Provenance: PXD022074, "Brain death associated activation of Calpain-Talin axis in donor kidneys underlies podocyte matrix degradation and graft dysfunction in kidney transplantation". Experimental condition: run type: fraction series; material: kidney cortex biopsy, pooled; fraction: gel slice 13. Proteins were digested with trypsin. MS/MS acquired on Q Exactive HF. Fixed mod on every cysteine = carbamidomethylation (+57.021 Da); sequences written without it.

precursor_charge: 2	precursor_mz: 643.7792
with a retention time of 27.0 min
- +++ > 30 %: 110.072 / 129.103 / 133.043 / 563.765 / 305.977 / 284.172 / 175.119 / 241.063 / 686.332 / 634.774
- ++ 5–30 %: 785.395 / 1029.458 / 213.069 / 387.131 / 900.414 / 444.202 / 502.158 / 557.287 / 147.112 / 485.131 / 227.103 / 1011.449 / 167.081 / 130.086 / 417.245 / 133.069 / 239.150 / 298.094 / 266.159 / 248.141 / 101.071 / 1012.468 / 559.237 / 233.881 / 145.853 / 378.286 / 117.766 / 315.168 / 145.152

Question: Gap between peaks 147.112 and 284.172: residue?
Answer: Gap of 137.060 observed, consistent with residue mass 137.059 for histidine (H).

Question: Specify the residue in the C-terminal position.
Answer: K (lysine).

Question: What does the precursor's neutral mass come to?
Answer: 1285.544 Da, which is the difference m/z − 1.00728 multiplied by 2.

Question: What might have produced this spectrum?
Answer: CPEDVELCHK
ID confidence: 99%

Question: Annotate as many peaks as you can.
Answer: y1 at 147.11, y2 at 284.17, y3 at 444.20, y4 at 557.29, y5 at 686.33, y6 at 785.40, y7 at 900.41, y8 at 1029.46, y9^2 at 563.77, b3 at 387.13, b4 at 502.16, y1-18 at 129.10, y1-17 at 130.09, y2-18 at 266.16, y8-18 at 1011.45, a1 at 133.04, precursor-18^2 at 634.77, int PE at 227.10, int CH at 298.09, Imm-H at 110.07

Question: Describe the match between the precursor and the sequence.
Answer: m/z calculated: 643.7788. Resulting error: +0.6 ppm.

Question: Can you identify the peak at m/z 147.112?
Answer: Peak m/z 147.112 -> y1: the last residue (K), charge 1+.

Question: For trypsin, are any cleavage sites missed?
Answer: Missed cleavages: none.